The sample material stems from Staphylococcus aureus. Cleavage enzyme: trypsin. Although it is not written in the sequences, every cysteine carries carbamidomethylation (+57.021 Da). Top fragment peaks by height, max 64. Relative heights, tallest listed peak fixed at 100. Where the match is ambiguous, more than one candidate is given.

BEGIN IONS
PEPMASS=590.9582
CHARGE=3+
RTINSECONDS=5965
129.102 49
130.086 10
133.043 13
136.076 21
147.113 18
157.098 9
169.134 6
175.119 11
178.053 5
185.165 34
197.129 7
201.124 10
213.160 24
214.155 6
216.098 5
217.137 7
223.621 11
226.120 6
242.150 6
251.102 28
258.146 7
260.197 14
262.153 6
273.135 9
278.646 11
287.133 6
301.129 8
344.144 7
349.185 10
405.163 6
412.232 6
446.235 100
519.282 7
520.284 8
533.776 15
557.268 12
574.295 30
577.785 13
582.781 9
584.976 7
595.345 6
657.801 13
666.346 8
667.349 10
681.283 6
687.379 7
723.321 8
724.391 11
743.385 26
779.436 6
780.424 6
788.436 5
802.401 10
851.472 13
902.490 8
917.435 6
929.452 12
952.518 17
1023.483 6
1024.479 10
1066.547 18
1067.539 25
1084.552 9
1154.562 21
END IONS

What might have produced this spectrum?
* VILMCPQGEPFSHQK (99%)

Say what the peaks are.
y1+ 147.113, y3+ 412.232, y6+ 743.385, y8+ 929.452, y10+ 1154.562, y10++ 577.785, y11++ 657.801, y12++ 723.321, b2+ 213.160, y1-H2O+ 129.102, y1-NH3+ 130.086, y2-NH3+ 258.146, a2+ 185.165, internal LMC 405.163, imm(C(cam)) 133.043
Likely also present: QLEKIELDDIQPSSR, charge 3, m/z 590.98; its peaks: y1+ 175.119, b2+ 242.150, y2+ 262.153, y3+ 349.185, y4+ 446.235, y5+ 574.295, y6+ 687.379, y8+ 917.435, b9+ 1084.552